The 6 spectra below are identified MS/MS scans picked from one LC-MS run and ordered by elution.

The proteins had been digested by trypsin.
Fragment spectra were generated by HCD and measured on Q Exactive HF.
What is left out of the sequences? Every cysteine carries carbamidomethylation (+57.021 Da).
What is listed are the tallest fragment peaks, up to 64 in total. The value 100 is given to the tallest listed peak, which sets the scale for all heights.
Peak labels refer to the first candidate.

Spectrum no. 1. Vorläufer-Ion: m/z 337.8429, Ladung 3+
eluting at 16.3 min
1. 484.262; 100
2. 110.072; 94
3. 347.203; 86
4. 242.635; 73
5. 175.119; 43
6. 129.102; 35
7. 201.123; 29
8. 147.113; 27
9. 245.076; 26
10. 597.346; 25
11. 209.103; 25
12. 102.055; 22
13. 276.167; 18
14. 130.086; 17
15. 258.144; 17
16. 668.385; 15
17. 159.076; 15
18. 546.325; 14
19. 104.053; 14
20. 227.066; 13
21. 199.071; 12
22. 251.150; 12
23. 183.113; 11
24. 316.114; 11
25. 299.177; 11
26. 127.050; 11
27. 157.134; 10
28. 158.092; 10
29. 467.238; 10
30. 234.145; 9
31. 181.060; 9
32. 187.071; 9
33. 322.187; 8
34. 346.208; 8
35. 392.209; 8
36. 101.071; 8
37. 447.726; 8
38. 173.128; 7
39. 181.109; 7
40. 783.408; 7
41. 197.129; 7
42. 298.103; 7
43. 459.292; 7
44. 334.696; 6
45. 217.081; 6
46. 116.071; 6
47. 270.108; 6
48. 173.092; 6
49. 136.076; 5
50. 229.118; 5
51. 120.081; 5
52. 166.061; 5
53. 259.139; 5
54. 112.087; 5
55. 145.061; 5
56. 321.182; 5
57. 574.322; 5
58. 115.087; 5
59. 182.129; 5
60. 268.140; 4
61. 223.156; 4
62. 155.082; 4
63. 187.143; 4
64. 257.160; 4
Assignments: 484.26: y4 | 110.07: Imm-H | 347.20: y3 | 242.64: y4(2+) | 175.12: y1 | 201.12: a2 | 245.08: internal-ED | 597.35: y5 | 209.10: internal-HA | 102.06: Imm-E | 276.17: y2 | 668.39: y6 | 159.08: internal-DA-CO | 227.07: internal-ED-H2O | 251.15: internal-LH | 316.11: internal-EDA | 299.18: y5(2+) | 158.09: y1-NH3 | 467.24: y4-NH3 | 187.07: internal-DA | 322.19: internal-ALH | 392.21: y7(2+) | 447.73: y8-H2O(2+) | 181.11: internal-HA-CO | 783.41: y7 | 298.10: internal-EDA-H2O | 334.70: y6(2+) | 217.08: internal-ED-CO | 173.09: internal-AT | 229.12: b2 | 259.14: y2-NH3 | 112.09: Imm-R-NH3 | 223.16: internal-LH-CO | 155.08: internal-AT-H2O
Rank 1: VEDALHATR, 90%

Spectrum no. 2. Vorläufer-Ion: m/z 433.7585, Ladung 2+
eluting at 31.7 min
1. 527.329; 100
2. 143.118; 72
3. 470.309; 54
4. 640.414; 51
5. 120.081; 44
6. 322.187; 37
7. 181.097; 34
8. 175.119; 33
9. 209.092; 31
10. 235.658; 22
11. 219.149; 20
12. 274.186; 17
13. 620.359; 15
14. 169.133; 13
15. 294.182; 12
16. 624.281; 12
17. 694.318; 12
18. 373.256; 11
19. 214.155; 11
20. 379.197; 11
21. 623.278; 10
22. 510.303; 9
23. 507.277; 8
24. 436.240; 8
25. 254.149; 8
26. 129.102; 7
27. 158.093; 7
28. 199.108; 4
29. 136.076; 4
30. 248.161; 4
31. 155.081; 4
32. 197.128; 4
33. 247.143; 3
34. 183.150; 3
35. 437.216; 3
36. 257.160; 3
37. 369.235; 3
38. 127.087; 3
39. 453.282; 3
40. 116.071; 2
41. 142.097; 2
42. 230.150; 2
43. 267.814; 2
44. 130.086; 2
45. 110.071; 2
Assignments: 527.33: y5 | 470.31: y4 | 640.41: y6 | 175.12: y1 | 209.09: b2-H2O | 235.66: y4(2+) | 274.19: y2 | 169.13: internal-PV-CO | 373.26: y3 | 379.20: b4-H2O | 510.30: y5-NH3 | 254.15: internal-GPV | 158.09: y1-NH3 | 199.11: a2 | 155.08: internal-GP | 197.13: internal-PV | 257.16: y2-NH3 | 369.24: y7(2+) | 127.09: internal-GP-CO | 453.28: y4-NH3
Rank 1: EPLGPVVR, 99%

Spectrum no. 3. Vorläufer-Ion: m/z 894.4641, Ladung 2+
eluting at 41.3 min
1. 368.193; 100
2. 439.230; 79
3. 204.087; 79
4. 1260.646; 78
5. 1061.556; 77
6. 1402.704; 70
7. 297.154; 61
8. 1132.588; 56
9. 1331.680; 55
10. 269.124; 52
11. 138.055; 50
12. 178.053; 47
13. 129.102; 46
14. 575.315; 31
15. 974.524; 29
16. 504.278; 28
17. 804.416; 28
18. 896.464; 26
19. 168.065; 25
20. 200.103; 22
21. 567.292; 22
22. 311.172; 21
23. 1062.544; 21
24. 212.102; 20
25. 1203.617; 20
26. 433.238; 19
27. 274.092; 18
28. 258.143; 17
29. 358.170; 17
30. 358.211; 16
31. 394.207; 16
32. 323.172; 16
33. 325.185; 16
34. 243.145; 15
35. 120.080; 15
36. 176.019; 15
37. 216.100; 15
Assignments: 368.19: b5-H2O | 439.23: b6-H2O | 1260.65: y15 | 1061.56: y12 | 1402.70: y17 | 1132.59: y13 | 1331.68: y16 | 269.12: b4-H2O | 129.10: y1-H2O | 575.32: y7 | 974.52: y11 | 504.28: y6 | 804.42: y9 | 200.10: b3 | 567.29: b8-H2O | 1203.62: y14 | 433.24: y5 | 258.14: internal-ASV | 358.21: y4-H2O
Rank 1: AGASVAAGAASGITQAAGSAAK, 99%

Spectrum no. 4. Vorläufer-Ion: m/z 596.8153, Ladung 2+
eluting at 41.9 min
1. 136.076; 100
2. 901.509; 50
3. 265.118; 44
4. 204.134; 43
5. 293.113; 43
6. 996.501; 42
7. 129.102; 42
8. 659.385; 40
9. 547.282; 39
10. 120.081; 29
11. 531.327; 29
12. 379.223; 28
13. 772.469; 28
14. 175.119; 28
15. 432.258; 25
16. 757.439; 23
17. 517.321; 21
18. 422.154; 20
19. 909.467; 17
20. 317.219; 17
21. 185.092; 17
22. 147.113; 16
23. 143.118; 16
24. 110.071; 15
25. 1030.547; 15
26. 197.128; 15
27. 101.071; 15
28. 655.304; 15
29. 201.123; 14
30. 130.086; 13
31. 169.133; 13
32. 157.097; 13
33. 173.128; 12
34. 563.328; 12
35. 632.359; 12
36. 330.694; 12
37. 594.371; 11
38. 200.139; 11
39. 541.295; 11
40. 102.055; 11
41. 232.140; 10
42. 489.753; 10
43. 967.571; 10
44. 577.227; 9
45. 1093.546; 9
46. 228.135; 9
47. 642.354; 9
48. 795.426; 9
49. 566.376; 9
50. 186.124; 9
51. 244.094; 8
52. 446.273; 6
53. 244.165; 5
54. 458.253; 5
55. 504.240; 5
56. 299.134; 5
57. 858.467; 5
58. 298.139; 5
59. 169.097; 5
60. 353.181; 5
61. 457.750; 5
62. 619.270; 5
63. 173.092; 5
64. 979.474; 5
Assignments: 136.08: Imm-Y | 204.13: y2 | 996.50: y9 | 129.10: y1-H2O | 547.28: y10(2+) | 909.47: y8 | 317.22: y3 | 147.11: y1 | 197.13: b2 | 130.09: y1-NH3 | 169.13: a2 | 632.36: y6 | 489.75: y9-H2O(2+) | 577.23: internal-PSNYD | 1093.55: y10 | 795.43: y7 | 186.12: y2-H2O | 299.13: internal-PSN | 979.47: y9-NH3
Rank 1: VPSNYDSLIGK, 99%
Further peaks fit a co-eluting peptide: YEELQVTVGR/2 at m/z 597.31, with 175.12: y1 | 232.14: y2 | 293.11: b2 | 422.15: b3 | 432.26: y4 | 531.33: y5 | 659.39: y6 | 772.47: y7 | 901.51: y8 | 1030.55: y9

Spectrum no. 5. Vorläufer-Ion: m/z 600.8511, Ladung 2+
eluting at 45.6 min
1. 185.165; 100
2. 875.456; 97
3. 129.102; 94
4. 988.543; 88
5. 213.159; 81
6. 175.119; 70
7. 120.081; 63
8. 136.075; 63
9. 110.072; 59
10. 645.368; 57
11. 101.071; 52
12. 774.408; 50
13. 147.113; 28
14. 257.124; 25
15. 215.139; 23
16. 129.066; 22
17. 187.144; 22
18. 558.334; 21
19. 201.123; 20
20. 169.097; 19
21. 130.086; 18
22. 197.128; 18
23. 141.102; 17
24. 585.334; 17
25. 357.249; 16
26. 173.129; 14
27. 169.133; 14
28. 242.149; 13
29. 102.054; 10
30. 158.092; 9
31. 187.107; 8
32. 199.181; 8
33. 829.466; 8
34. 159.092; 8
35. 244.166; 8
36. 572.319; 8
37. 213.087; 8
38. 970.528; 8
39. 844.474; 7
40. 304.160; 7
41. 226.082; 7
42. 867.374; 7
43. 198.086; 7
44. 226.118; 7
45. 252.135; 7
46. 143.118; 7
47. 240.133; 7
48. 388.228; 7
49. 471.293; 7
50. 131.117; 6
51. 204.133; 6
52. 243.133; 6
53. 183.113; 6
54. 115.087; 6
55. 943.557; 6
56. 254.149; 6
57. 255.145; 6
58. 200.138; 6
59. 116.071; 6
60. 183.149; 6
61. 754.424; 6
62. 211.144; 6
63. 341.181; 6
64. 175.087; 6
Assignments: 185.17: a2 | 875.46: y8 | 988.54: y9 | 213.16: b2 | 175.12: y1 | 645.37: y6 | 774.41: y7 | 215.14: internal-IT | 187.14: internal-IT-CO | 558.33: y5 | 197.13: internal-IT-H2O | 102.05: Imm-E | 158.09: y1-NH3 | 970.53: y9-H2O | 388.23: y3
Rank 1: LVITESGIVNR, 99%

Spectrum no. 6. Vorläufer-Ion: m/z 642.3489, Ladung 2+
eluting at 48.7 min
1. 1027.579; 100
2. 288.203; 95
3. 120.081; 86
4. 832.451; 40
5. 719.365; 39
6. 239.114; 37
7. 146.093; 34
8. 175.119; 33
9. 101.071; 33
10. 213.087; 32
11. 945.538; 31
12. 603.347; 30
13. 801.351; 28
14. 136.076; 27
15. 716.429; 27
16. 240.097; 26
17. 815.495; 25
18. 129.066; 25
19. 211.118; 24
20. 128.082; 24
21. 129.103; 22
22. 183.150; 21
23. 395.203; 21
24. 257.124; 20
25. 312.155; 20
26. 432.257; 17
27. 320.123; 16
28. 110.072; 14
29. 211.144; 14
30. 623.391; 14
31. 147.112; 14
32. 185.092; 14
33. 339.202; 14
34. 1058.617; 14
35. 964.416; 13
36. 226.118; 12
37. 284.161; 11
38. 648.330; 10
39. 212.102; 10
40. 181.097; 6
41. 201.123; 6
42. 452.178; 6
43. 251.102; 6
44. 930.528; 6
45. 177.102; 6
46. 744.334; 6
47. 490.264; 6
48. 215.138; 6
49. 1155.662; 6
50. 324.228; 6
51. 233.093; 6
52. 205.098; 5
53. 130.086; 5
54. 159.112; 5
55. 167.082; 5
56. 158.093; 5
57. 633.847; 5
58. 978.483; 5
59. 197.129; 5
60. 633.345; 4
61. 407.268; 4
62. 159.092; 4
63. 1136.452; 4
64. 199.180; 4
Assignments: 1027.58: y9 | 288.20: y2 | 239.11: b2-H2O | 175.12: y1 | 101.07: a1 | 603.35: y5 | 716.43: y6 | 240.10: b2-NH3 | 815.50: y7 | 257.12: b2 | 312.16: internal-PDV | 452.18: b4-NH3 | 930.53: y8 | 490.26: y4 | 158.09: y1-NH3 | 633.85: prec-H2O(2+) isotope | 978.48: b9-H2O | 633.35: prec-H2O(2+)
Rank 1: QQPDVIISDIR, 99%